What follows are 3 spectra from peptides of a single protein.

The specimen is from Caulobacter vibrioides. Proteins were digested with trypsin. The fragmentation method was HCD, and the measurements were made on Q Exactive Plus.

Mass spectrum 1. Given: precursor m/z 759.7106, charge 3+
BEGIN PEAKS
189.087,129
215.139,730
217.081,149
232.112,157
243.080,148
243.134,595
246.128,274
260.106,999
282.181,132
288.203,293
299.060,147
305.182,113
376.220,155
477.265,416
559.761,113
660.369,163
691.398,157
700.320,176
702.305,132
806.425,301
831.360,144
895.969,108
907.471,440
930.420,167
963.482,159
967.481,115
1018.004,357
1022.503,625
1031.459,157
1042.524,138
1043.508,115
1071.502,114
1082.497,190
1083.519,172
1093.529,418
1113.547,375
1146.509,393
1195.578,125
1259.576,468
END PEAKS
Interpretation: LEEDGRIATGAAADTDTLTASAK
Probability: 99%
Matched peaks:
BEGIN PEAKS
189.087,129 (int DT-CO)
215.139,730 (a2+)
217.081,149 (int DT)
232.112,157 (?)
243.080,148 (?)
243.134,595 (b2+)
246.128,274 (?)
260.106,999 (?)
282.181,132 (?)
288.203,293 (?)
299.060,147 (?)
305.182,113 (y3+)
376.220,155 (y4+)
477.265,416 (y5+)
559.761,113 (?)
660.369,163 (?)
691.398,157 (y7+)
700.320,176 (b6+)
702.305,132 (?)
806.425,301 (y8+)
831.360,144 (?)
895.969,108 (y19++)
907.471,440 (y9+)
930.420,167 (?)
963.482,159 (?)
967.481,115 (b9-H2O+)
1018.004,357 (y21++)
1022.503,625 (y10+)
1031.459,157 (?)
1042.524,138 (b10+)
1043.508,115 (?)
1071.502,114 (?)
1082.497,190 (?)
1083.519,172 (?)
1093.529,418 (y11+)
1113.547,375 (b11+)
1146.509,393 (?)
1195.578,125 (?)
1259.576,468 (?)
END PEAKS

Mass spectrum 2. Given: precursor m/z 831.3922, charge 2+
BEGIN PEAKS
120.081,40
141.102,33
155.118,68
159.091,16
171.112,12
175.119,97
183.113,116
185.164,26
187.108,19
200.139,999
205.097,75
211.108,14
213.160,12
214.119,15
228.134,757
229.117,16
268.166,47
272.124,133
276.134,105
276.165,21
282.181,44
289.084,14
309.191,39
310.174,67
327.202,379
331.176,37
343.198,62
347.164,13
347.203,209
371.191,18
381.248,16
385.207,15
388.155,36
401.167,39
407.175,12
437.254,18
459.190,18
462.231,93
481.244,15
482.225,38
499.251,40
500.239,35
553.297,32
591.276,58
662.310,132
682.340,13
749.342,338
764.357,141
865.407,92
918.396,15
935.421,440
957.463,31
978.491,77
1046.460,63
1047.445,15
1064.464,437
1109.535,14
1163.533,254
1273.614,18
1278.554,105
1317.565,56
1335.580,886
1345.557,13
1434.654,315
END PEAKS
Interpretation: NLVGDVEWSAEDATR
Probability: 99%
Matched peaks:
BEGIN PEAKS
120.081,40 (?)
141.102,33 (?)
155.118,68 (?)
159.091,16 (imm W)
171.112,12 (?)
175.119,97 (y1+)
183.113,116 (?)
185.164,26 (int LV-CO)
187.108,19 (?)
200.139,999 (a2+)
205.097,75 (?)
211.108,14 (b2-NH3+)
213.160,12 (int LV)
214.119,15 (?)
228.134,757 (b2+)
229.117,16 (int VE)
268.166,47 (?)
272.124,133 (int VGD)
276.134,105 (?)
276.165,21 (y2+)
282.181,44 (?)
289.084,14 (?)
309.191,39 (b3-H2O+)
310.174,67 (b3-NH3+)
327.202,379 (b3+)
331.176,37 (?)
343.198,62 (?)
347.164,13 (?)
347.203,209 (y3+)
371.191,18 (int VGDV)
381.248,16 (?)
385.207,15 (int LVGD)
388.155,36 (?)
401.167,39 (int GDVE)
407.175,12 (?)
437.254,18 (?)
459.190,18 (?)
462.231,93 (y4+)
481.244,15 (b5-H2O+)
482.225,38 (b5-NH3+)
499.251,40 (b5+)
500.239,35 (?)
553.297,32 (?)
591.276,58 (y5+)
662.310,132 (y6+)
682.340,13 (?)
749.342,338 (y7+)
764.357,141 (?)
865.407,92 (?)
918.396,15 (y8-NH3+)
935.421,440 (y8+)
957.463,31 (?)
978.491,77 (?)
1046.460,63 (y9-H2O+)
1047.445,15 (y9-NH3+)
1064.464,437 (y9+)
1109.535,14 (?)
1163.533,254 (y10+)
1273.614,18 (?)
1278.554,105 (y11+)
1317.565,56 (y12-H2O+)
1335.580,886 (y12+)
1345.557,13 (?)
1434.654,315 (y13+)
END PEAKS

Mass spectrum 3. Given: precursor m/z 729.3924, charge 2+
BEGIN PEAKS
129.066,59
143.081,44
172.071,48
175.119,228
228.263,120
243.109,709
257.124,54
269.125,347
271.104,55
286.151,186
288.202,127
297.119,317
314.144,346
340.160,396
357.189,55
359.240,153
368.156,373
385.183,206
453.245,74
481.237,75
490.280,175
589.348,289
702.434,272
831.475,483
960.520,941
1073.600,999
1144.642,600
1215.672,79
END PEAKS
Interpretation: AGNAALEEIVMALR
Probability: 99%
Matched peaks:
BEGIN PEAKS
129.066,59 (b2+)
143.081,44 (int AA)
172.071,48 (int GN)
175.119,228 (y1+)
228.263,120 (?)
243.109,709 (b3+)
257.124,54 (int NAA)
269.125,347 (?)
271.104,55 (?)
286.151,186 (a4+)
288.202,127 (y2+)
297.119,317 (b4-NH3+)
314.144,346 (b4+)
340.160,396 (?)
357.189,55 (a5+)
359.240,153 (y3+)
368.156,373 (b5-NH3+)
385.183,206 (b5+)
453.245,74 (?)
481.237,75 (b6-NH3+)
490.280,175 (y4+)
589.348,289 (y5+)
702.434,272 (y6+)
831.475,483 (y7+)
960.520,941 (y8+)
1073.600,999 (y9+)
1144.642,600 (y10+)
1215.672,79 (y11+)
END PEAKS

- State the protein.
  2-isopropylmalate synthase (leuA, B8H607).

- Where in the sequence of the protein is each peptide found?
  NLVGDVEWSAEDATR (141-155), AGNAALEEIVMALR (246-259), LEEDGRIATGAAADTDTLTASAK (476-498).

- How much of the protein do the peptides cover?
  52 of the 524 residues, or 10%.